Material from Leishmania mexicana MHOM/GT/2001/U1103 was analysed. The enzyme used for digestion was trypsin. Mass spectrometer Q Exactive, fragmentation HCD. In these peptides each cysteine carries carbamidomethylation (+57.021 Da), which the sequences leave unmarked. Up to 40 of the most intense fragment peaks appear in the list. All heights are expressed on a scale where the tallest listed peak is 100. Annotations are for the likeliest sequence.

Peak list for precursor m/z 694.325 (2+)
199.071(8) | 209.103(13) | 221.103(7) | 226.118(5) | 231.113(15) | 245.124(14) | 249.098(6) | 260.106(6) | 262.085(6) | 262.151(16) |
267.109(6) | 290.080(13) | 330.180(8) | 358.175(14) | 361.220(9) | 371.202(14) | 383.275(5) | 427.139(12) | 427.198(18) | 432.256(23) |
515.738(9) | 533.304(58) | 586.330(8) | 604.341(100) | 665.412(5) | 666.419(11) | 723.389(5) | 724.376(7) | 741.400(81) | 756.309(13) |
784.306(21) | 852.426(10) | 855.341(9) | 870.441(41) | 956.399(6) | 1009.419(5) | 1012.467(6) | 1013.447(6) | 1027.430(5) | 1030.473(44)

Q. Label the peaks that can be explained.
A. 209.103 -> internal-HA, 231.113 -> a2, 245.124 -> y2-NH3, 249.098 -> internal-EH-H2O, 260.106 -> internal-VC, 262.085 -> internal-CE-CO, 262.151 -> y2, 267.109 -> internal-EH, 290.080 -> internal-CE, 330.180 -> a3, 358.175 -> b3, 361.220 -> y3, 371.202 -> y7^2, 427.139 -> internal-CEH, 432.256 -> y4, 515.738 -> y9^2, 533.304 -> y5, 586.330 -> y6-H2O, 604.341 -> y6, 723.389 -> y7-H2O, 724.376 -> y7-NH3, 741.400 -> y7, 756.309 -> a6, 784.306 -> b6, 852.426 -> y8-H2O, 855.341 -> b7, 870.441 -> y8, 956.399 -> b8, 1009.419 -> b9-H2O, 1012.467 -> y9-H2O, 1013.447 -> y9-NH3, 1027.430 -> b9, 1030.473 -> y9

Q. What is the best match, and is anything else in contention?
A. [-17.0265]-QFVCEHATAVSR
Estimated probability: 0.99